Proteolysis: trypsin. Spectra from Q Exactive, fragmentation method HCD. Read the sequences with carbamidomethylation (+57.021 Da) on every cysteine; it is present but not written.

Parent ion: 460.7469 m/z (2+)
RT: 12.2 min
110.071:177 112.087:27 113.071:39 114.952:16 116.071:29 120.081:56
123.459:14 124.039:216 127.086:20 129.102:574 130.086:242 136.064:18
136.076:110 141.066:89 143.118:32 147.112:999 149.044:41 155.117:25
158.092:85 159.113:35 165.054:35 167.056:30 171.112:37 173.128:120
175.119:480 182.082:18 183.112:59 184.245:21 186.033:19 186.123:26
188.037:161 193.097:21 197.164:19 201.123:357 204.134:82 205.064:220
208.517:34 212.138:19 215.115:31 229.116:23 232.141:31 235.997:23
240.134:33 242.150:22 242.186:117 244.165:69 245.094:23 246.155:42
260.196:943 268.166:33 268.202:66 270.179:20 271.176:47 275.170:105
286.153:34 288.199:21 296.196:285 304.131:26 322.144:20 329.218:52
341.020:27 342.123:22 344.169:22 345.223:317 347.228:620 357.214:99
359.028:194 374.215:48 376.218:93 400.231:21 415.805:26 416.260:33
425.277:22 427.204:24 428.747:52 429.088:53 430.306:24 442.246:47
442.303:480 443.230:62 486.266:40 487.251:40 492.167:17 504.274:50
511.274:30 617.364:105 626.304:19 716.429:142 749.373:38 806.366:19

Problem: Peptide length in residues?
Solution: 9 residues.

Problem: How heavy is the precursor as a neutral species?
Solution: The m/z less the proton mass (1.00728), all multiplied by 2, is 919.479 Da.

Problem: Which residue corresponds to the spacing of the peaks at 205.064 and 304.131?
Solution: The observed gap, 99.067, agrees with the residue mass of valine (V), 99.068.

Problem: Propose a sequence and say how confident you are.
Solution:
1. GM[Oxidation]VLQTAGK: 99%

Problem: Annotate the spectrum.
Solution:
- 129.10: y1-H2O
- 130.09: y1-NH3
- 141.07: b2-CH4SO
- 147.11: y1
- 186.12: y2-H2O
- 204.13: y2
- 205.06: b2
- 240.13: b3-CH4SO
- 275.17: y3
- 304.13: b3
- 376.22: y4
- 428.75: prec-CH4SO(2+)
- 486.27: y5-H2O
- 487.25: y5-NH3
- 504.27: y5
- 617.36: y6
- 716.43: y7